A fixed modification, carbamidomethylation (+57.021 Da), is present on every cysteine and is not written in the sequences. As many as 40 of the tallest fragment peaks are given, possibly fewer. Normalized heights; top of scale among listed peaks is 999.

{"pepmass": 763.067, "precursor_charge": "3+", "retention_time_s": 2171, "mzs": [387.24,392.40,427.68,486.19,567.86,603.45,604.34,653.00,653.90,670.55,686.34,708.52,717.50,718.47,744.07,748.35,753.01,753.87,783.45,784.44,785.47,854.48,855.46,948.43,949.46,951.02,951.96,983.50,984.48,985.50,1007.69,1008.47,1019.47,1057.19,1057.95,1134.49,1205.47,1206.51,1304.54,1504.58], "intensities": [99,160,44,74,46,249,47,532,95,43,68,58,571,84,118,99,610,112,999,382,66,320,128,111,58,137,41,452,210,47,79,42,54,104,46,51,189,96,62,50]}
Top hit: LLDENYTVADAVEAPDAILVR, high
Modifications: none
Molecular formula: C101H163N25O35
Explained intensity: 90%
Neutral mass: 2286.179 Da
Identified fragments: 387.24 [y3] | 686.34 [y6] | 783.45 [y7] | 392.40 [y7²⁺] | 854.48 [y8] | 427.68 [y8²⁺] | 983.50 [y9] | 670.55 [y13²⁺] | 748.35 [b6] | 948.43 [b8] | 1019.47 [b9] | 1134.49 [b10] | 567.86 [b10²⁺] | 1205.47 [b11] | 603.45 [b11²⁺] | 1304.54 [b12] | 653.00 [b12²⁺] | 717.50 [b13²⁺] | 1504.58 [b14] | 753.01 [b14²⁺] | 951.02 [b18²⁺] | 1007.69 [b19²⁺] | 1057.19 [b20²⁺] | 708.52 [b13-H2O²⁺] | 744.07 [b14-H2O²⁺] | 784.44 [y7 iso1] | 855.46 [y8 iso1] | 949.46 [b8 iso1] | 984.48 [y9 iso1] | 1206.51 [b11 iso1]

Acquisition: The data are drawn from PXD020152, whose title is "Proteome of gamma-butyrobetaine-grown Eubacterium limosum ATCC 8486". The biological source of the sample is Eubacterium limosum. Conditions of this sample: strain: ATCC 8486; genome: CP019962.1; material: cells; treatment: gamma-butyrobetaine as growth substrate; dose: 50 mM; medium: defined anaerobic low salt medium. Enzyme used for proteolysis: trypsin. Spectrometer: Orbitrap Fusion. Fragment masses are of low resolution, good to about 0.5 m/z.